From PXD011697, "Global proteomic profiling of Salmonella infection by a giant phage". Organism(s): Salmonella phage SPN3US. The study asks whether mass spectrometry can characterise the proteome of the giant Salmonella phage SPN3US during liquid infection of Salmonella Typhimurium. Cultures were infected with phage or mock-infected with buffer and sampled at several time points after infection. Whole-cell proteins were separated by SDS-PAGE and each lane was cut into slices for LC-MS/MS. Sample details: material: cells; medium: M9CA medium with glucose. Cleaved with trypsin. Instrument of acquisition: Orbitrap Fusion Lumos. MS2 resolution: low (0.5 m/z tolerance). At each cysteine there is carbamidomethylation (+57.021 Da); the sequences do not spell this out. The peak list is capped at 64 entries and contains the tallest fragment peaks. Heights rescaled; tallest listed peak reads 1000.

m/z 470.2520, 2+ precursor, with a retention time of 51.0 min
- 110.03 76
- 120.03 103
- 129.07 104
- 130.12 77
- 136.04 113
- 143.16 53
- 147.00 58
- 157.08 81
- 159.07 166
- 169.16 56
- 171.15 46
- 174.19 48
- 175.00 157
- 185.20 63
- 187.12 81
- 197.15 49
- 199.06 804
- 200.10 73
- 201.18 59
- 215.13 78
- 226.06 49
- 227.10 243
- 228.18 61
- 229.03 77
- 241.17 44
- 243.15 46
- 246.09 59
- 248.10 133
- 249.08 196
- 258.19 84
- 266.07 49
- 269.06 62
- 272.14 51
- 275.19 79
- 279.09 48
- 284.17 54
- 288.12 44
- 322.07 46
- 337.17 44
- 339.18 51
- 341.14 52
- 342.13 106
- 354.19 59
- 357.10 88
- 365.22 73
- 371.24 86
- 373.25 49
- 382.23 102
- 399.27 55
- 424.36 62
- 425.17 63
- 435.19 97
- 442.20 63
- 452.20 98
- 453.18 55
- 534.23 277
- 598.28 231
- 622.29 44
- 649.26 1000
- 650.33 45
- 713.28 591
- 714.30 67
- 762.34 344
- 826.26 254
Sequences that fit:
1) ILDYLM[+15.9949]R	almost certain, 99%
Modified residues: oxidation on M6 | Formula: C42H70N10O12S | Calculated monoisotopic mass: 938.4895 Da | Precursor error: -0.1 ppm | Explained intensity: 37% | Bond coverage: 6 of 6 | Organism: Salmonella phage | Precursor neutral mass: 938.489 Da | Order taken from the database: none
Peak labels:
mz,ion
136.04,imm Y
157.08,y1-H2O
175.00,y1
199.06,a2
227.10,b2
322.07,y2
342.13,b3
357.10,y5++
435.19,y3
598.28,y4
713.28,y5
714.30,y5 isotope
826.26,y6